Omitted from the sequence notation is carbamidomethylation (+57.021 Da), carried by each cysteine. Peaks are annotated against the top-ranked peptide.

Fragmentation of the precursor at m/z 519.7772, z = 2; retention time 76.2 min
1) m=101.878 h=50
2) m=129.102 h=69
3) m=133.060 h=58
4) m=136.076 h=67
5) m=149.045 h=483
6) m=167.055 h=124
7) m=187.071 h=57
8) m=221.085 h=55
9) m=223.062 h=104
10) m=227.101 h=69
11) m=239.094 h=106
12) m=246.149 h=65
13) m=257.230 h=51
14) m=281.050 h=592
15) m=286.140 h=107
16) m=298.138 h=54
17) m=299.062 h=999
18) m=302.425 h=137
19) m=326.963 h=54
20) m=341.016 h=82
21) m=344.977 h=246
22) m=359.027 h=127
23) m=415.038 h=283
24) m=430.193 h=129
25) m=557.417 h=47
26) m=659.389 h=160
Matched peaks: {"133.060": "y(1)", "430.193": "y(4)", "187.071": "b(2)", "286.140": "b(3)"}
Peptide: GEVLPLPEAN
Conf.: leaning, 70%
Neutral mass: 1037.540 Da

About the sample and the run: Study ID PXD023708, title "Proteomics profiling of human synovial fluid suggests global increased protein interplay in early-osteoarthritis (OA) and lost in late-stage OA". organism=Homo sapiens. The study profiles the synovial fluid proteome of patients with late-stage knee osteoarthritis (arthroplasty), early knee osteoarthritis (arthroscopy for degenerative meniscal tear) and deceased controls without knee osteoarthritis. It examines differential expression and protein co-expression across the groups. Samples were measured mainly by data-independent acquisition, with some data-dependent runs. Recorded for this sample: material: synovial fluid; clinical group: knee osteoarthritis. Peptides were generated by digestion with trypsin. The measurements used Q Exactive HF-X as the mass spectrometer and HCD for fragmentation.